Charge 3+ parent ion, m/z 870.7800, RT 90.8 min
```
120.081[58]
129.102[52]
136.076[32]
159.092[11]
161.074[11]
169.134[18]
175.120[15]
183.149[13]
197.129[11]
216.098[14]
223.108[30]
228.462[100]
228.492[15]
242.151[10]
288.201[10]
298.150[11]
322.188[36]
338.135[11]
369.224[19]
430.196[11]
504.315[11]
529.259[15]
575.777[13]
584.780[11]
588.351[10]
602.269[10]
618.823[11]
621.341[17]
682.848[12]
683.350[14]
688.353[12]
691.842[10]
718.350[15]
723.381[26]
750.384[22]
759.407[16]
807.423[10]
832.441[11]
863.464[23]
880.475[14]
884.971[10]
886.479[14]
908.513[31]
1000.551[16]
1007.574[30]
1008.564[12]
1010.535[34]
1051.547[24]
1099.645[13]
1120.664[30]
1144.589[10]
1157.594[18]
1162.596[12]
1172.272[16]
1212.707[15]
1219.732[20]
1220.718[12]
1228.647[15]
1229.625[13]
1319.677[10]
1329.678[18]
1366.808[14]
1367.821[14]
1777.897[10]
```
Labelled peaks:
175.12  y1
322.19  y2
621.34  y5
750.38  y6
863.46  y7
1010.54  y8
1157.59  y9
1228.65  y10
1329.68  y11
688.35  b6
584.78  b10(2+)
691.84  b12(2+)
575.78  b10-H2O(2+)
682.85  b12-H2O(2+)
718.35  b13-H2O(2+)
120.08  immonium F
683.35  b12-H2O(2+) iso1
Possible identities:
1. KEELTSHQSQLTAFFLEALDFR [almost certain]
Monoisotopic mass: 2609.3126 Da
Precursor error: +2.1 ppm
Share of listed intensity explained: 29%
Bond coverage: 11 of 21
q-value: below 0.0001
Taxon: Homo sapiens
Residues whose order the peaks leave open: K1-S6, H7-Q10, A18-D20

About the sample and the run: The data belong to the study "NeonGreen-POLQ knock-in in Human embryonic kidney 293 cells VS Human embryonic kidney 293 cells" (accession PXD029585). The sample is from Homo sapiens. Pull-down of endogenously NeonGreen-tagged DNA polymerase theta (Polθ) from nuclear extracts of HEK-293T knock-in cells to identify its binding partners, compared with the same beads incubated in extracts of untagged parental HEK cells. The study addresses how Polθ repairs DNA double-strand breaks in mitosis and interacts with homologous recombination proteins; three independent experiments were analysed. Sample conditions: strain: HEK-293T; material: nuclear extract; extract: mNeonGreen-Trap immunoprecipitation. The peptides come from proteins digested with trypsin. Precursors were fragmented using HCD; instrument: Orbitrap Exploris 480.